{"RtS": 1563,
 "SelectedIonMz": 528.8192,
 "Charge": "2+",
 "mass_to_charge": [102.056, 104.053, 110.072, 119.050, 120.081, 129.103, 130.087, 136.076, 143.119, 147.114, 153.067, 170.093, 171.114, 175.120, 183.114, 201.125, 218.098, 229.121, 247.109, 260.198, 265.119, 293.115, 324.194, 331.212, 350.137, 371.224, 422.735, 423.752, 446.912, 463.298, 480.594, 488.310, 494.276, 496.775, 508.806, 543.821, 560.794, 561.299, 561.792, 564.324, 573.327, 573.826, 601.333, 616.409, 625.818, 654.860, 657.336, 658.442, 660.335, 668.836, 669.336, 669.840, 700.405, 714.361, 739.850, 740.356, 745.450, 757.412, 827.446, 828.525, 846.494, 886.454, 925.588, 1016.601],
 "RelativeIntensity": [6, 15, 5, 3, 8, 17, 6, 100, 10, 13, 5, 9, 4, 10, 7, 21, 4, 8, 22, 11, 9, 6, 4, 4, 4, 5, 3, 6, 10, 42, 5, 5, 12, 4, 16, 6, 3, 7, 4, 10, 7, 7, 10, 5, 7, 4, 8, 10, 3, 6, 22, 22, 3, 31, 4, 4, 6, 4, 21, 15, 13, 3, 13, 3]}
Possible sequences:
1. MPGIELLRK (fairly confident, 90%)
Modified residues: none; Elemental formula: C47H85N13O12S; Precursor mass error: +7.3 ppm; Bonds covered: 3 of 8; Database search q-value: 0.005; Protein match: Response regulator (C3Y92_11525, A0A4P6HM72); Residues: 64-72; Residues whose order the peaks leave open: G3-R8
Peak assignments: 102.06 = imm E, 104.05 = imm M, 129.10 = y1-H2O, 130.09 = y1-NH3, 147.11 = y1, 463.30 = y8²⁺, 828.53 = y7, 925.59 = y8

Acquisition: Peptides were generated by digestion with trypsin. Acquired on Orbitrap Exploris 480 with HCD.